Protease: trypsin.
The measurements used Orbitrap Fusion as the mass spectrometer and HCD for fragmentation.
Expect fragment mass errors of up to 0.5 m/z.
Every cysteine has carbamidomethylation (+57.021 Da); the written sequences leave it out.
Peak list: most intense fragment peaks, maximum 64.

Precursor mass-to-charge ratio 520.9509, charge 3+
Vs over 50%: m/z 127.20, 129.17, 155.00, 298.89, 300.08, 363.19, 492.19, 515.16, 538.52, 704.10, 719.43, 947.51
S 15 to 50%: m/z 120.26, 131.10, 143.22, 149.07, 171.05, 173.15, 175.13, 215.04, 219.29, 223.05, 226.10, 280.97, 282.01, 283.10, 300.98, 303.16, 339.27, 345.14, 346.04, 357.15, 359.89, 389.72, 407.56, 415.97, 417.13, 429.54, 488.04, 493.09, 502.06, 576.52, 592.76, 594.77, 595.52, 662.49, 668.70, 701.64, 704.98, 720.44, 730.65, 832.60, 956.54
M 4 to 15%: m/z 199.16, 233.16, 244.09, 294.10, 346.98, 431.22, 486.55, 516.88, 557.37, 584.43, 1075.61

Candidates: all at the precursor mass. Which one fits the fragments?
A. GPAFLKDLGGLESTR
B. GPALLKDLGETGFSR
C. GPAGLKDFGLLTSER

Best fit: A
The counts of b and y ions that match are 19 for A, 9 for B and 10 for C.

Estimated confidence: 99%
Assignments: 120.26 is immonium F, 127.20 is a2, 155.00 is b2, 175.13 is y1, 226.10 is b3, 303.16 is y5++, 345.14 is y3-H2O or a4, 363.19 is y3, 417.13 is y8++, 492.19 is y4, 493.09 is y4 M+1, 502.06 is y14+++, 515.16 is p-H2O+++, 538.52 is y10++, 594.77 is y11++, 662.49 is y6, 668.70 is y12++, 704.10 is y13++, 719.43 is y7, 720.44 is y7 M+1, 832.60 is y8, 947.51 is y9, 956.54 is b10, 1075.61 is y10